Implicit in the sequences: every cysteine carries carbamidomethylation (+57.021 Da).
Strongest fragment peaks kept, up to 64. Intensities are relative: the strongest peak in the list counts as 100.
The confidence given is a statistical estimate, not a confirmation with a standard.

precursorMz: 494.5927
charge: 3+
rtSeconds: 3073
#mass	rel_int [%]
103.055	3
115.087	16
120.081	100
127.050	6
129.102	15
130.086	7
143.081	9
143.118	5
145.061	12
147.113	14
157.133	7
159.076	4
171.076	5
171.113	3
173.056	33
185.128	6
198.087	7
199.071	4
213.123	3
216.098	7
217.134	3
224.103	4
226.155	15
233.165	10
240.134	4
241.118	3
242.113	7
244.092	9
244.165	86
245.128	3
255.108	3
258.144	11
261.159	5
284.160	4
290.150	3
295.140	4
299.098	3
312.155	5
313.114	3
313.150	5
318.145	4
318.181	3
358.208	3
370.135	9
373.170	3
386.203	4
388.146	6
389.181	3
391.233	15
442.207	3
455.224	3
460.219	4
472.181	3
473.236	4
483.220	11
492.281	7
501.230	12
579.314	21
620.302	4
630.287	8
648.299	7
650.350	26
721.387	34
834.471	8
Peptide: DGASGLFLAASTFPK (99%)
PTMs: none
Formula: C68H104N16O21
Backbone bonds with an ion: 12 of 14
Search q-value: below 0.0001
Protein match: DNA topoisomerase 1 (topA, B6EJI6)
Organism: Aliivibrio salmonicida
Neutral mass: 1480.756 Da
Residues the ladder does not order: D1-G2, S4-G5
Interpreted peaks:
* 115.09 = int AA-CO
* 120.08 = F immonium
* 129.10 = y_1-H2O
* 130.09 = y_1-NH3
* 143.08 = int AA
* 143.12 = int GL-CO
* 145.06 = a_2
* 147.11 = y_1
* 157.13 = int LA-CO
* 159.08 = int AS
* 171.11 = int GL
* 173.06 = b_2
* 185.13 = int LA
* 216.10 = a_3
* 217.13 = int FP-CO
* 226.16 = y_2-H2O
* 233.17 = int LF-CO
* 240.13 = int SGL-H2O
* 244.09 = b_3
* 244.17 = y_2
* 245.13 = int FP
* 258.14 = int SGL
* 261.16 = int LF
* 313.11 = b_4-H2O
* 318.18 = int GLF
* 370.14 = b_5-H2O
* 388.15 = b_5
* 391.23 = y_3
* 473.24 = a_6
* 483.22 = b_6-H2O
* 492.28 = y_4
* 501.23 = b_6
* 579.31 = y_5
* 620.30 = a_7
* 630.29 = b_7-H2O
* 648.30 = b_7
* 650.35 = y_6
* 721.39 = y_7
* 834.47 = y_8

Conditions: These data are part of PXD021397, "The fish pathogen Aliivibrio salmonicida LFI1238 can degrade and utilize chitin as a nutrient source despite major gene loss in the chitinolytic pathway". The sample derives from Aliivibrio salmonicida LFI1238. The peptides come from proteins digested with trypsin. The peptide ions were fragmented by HCD; the mass spectrometer was Q Exactive.